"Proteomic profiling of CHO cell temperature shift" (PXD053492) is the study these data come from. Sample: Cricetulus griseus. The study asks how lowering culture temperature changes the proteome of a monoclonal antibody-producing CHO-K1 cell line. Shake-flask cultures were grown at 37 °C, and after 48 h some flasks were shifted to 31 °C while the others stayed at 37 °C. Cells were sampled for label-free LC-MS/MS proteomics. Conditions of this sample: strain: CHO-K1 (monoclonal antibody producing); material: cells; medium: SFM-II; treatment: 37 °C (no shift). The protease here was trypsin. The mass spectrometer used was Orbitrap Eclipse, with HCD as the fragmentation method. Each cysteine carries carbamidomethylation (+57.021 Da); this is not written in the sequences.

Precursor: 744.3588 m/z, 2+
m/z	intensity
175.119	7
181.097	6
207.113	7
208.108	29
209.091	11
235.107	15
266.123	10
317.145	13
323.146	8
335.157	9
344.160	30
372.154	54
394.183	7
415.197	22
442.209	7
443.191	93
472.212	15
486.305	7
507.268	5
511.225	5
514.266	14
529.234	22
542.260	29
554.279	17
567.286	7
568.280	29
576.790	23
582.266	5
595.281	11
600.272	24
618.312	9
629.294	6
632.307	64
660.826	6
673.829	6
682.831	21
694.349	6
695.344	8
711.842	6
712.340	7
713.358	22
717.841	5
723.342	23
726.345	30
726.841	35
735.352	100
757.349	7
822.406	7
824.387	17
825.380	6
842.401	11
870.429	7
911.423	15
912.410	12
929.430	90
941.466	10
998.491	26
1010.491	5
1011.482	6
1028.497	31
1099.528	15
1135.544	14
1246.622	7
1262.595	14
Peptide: QPYAVSELAGHQTS (prob. 99%)
Formula: C64H98N18O23; Calculated monoisotopic mass: 1486.7052 Da; Precursor error: -1.5 ppm; Intensity explained: 75%; Backbone bonds with an ion: 10 of 13; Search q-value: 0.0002; Specificity: one end was not made by the enzyme; Residues whose order the peaks leave open: Q1-P2, Q12-S14
Matched peaks: 207.113 (YA-CO internal), 208.108 (b_2-H2O), 209.091 (b_2-NH3), 235.107 (YA internal), 266.123 (HQ internal), 317.145 (y_3-H2O), 323.146 (GHQ internal), 335.157 (y_3), 372.154 (b_3-NH3), 394.183 (AGHQ internal), 442.209 (b_4-H2O), 443.191 (b_4-NH3), 472.212 (y_4), 511.225 (y_5-H2O), 529.234 (y_5), 542.260 (b_5-NH3), 568.280 (b_11-H2O++), 582.266 (y_6-H2O), 600.272 (y_6), 629.294 (b_6-NH3), 632.307 (b_12-H2O++), 682.831 (b_13-H2O++), 695.344 (y_7-H2O), 713.358 (y_7), 735.352 (prec-H2O++), 757.349 (b_7-H2O), 824.387 (y_8-H2O), 825.380 (y_8-NH3), 842.401 (y_8), 870.429 (b_8-H2O), 911.423 (y_9-H2O), 912.410 (y_9-NH3), 929.430 (y_9), 941.466 (b_9-H2O), 998.491 (b_10-H2O), 1010.491 (y_10-H2O), 1011.482 (y_10-NH3), 1028.497 (y_10), 1099.528 (y_11), 1135.544 (b_11-H2O), 1262.595 (y_12)